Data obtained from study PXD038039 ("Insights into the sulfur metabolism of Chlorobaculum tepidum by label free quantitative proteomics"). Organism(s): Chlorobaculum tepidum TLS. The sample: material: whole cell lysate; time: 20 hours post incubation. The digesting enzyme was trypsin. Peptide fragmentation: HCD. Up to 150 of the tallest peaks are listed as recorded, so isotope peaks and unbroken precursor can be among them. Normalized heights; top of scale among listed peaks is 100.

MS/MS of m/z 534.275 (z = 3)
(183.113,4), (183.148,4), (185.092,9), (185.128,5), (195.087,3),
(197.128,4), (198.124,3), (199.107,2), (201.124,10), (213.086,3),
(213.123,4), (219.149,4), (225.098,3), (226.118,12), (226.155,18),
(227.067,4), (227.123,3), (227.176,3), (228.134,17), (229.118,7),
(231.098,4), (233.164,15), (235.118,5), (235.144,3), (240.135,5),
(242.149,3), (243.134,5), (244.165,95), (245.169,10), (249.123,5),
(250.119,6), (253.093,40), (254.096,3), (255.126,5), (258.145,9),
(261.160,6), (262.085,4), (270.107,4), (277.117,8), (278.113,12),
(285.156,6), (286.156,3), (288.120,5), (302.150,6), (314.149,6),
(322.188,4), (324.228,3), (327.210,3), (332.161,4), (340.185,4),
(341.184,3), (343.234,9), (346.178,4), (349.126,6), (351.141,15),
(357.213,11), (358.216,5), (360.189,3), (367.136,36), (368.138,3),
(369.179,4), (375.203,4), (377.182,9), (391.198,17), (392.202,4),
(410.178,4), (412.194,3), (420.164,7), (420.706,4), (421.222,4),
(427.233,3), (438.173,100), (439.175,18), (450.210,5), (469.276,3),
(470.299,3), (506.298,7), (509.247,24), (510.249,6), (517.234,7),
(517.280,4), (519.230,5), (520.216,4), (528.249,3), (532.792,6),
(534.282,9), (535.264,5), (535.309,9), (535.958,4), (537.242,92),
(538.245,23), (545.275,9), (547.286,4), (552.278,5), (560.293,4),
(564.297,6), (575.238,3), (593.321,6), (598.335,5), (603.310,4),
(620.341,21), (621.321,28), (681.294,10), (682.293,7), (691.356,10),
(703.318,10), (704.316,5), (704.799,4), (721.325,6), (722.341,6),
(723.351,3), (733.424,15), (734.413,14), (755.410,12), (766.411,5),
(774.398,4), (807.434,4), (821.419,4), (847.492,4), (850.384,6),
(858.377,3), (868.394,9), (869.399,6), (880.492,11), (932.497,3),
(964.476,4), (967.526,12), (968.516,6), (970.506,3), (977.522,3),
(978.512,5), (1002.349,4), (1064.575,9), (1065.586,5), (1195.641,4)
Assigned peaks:
244.165	y2
343.234	y3
506.298	y4
620.341	y5
733.424	y6
880.492	y7
967.526	y8
1064.575	y9
253.093	b2
367.136	b3
438.173	b4
537.242	b5
721.325	b7
868.394	b8
226.155	y2-H2O
603.310	y5-NH3
349.126	b3-H2O
420.164	b4-H2O
519.230	b5-H2O
520.216	b5-NH3
703.318	b7-H2O
850.384	b8-H2O
225.098	a2
410.178	a4
509.247	a5
185.092	int(PS)
197.128	int(VP)
228.134	int(LN)
233.164	int(FL-CO)
250.119	int(NY-CO)
261.160	int(FL)
278.113	int(NY)
285.156	int(NAV)
314.149	int(PSF-H2O)
332.161	int(PSF)
360.189	int(YVP)
375.203	int(FLN)
377.182	int(NYV)
391.198	int(LNY)
245.169	y2 13C
254.096	b2 13C
368.138	b3 13C
392.202	int(LNY) 13C
439.175	b4 13C
510.249	a5 13C
538.245	b5 13C
704.316	b7-H2O 13C
869.399	b8 13C
1065.586	y9 13C
Peptide call: DHNAVPSFLNYVPK
Reliability: 0.99
Other contenders: none
Modified residues: none
Formula: C74H109N19O21
Theoretical neutral mass: 1599.8045 Da
Cleavages seen: 11 of 13
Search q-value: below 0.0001
Protein: Methionine aminopeptidase (map, Q8KAJ2)
Location: 50-63
Precursor neutral mass: 1599.803 Da
Order not fixed by the main ion series: D1-H2, P13-K14
Probably mixed in: LAGAGVQIPQI, 2+, precursor 533.82. Ions: b2 185.128, b3 242.149, y3 357.213, b6 469.276, y4 470.299